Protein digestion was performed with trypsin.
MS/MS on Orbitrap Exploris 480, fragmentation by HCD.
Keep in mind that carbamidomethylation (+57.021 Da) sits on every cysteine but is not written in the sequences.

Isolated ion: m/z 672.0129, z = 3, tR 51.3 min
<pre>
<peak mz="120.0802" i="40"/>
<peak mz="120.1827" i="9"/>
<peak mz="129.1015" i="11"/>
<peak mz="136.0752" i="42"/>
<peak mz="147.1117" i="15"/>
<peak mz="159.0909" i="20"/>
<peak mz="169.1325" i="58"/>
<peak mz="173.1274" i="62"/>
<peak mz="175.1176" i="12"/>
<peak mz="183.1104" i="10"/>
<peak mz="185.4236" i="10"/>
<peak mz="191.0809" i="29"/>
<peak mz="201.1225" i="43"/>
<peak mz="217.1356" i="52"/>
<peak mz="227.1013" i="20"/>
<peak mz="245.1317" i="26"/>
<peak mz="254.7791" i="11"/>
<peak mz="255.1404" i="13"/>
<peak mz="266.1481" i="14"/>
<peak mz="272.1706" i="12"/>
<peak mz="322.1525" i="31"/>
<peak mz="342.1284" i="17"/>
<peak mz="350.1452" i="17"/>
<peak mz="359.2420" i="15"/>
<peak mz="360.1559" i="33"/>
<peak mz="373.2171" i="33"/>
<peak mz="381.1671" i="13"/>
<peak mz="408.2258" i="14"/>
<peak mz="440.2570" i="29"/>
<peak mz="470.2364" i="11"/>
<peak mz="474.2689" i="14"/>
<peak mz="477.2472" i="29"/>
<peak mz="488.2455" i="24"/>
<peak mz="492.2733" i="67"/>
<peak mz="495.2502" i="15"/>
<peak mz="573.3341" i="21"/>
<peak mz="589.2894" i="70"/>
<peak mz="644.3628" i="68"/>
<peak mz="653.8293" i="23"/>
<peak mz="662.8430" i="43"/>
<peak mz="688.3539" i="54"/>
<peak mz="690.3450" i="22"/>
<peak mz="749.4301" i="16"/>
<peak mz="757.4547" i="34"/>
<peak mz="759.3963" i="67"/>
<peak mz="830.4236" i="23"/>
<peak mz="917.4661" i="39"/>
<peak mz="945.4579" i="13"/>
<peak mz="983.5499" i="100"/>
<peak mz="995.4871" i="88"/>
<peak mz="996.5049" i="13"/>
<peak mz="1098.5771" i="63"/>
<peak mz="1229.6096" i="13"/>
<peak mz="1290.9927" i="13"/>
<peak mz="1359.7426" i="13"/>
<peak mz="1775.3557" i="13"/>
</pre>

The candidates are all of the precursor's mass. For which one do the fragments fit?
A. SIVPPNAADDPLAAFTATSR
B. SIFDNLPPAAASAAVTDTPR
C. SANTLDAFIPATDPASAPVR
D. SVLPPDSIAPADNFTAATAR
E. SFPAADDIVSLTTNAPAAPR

Selected: B, SIFDNLPPAAASAAVTDTPR. Tally of matched b and y ions: 2 for A, 12 for B, 1 for C, 1 for D and 3 for E.

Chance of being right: 0.99
What each peak is: 120.0802 -> imm. F | 173.1274 -> a2 | 175.1176 -> y1 | 183.1104 -> b2-18 | 201.1225 -> b2 | 255.1404 -> y2-17 | 266.1481 -> int. PPA | 272.1706 -> y2 | 373.2171 -> y3 | 470.2364 -> y4-18 | 488.2455 -> y4 | 495.2502 -> int. PPAAAS | 589.2894 -> y5 | 653.8293 -> y14-18^2 | 662.8430 -> y14^2 | 688.3539 -> y6 | 690.3450 -> b6 | 759.3963 -> y7 | 830.4236 -> y8 | 917.4661 -> y9